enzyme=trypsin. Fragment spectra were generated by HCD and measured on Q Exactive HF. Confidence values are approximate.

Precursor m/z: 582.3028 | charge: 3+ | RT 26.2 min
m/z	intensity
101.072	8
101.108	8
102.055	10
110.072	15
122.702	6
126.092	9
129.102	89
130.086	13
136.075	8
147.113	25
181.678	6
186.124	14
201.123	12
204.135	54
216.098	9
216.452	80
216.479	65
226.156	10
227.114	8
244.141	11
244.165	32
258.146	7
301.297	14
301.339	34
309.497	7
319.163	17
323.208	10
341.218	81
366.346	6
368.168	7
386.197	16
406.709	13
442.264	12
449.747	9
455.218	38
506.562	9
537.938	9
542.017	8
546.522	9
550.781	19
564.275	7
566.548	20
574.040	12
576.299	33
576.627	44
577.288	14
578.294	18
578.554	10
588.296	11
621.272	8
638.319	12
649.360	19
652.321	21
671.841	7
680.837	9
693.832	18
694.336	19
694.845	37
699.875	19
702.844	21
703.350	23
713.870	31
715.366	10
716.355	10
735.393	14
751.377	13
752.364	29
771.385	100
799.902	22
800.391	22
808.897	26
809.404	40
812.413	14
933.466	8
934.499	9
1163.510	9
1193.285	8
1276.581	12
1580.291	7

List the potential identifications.
KLDQREYPGSETPPK (99%)

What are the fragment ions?
129.102 = y1-18 | 341.218 = y3 | 576.627 = precursor-17(3+) | 809.404 = y14(2+) isotope | 694.845 = y12(2+) | 576.299 = precursor-18(3+) | 244.165 = y2 | 752.364 = y13(2+) | 808.897 = y14(2+) | 147.113 = y1 | 703.350 = b12(2+) isotope | 799.902 = b14(2+) | 800.391 = y14-17(2+) | 652.321 = b11(2+) | 702.844 = b12(2+) | 694.336 = b12-17(2+) | 693.832 = b12-18(2+) | 812.413 = y8 | 130.086 = y1-17 | 751.377 = b13(2+) | 406.709 = y8(2+) | 442.264 = y4 | 102.055 = immonium E | 226.156 = y2-18 | 715.366 = y7 | 323.208 = y3-18 | 101.108 = a1 | 136.075 = immonium Y | 101.072 = immonium Q | 933.466 = b7

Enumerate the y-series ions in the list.
y1, y2, y3, y4, y7, y8, y12, y13 and y14.

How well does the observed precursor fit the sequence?
Expected m/z 582.3003; deviation +4.2 ppm.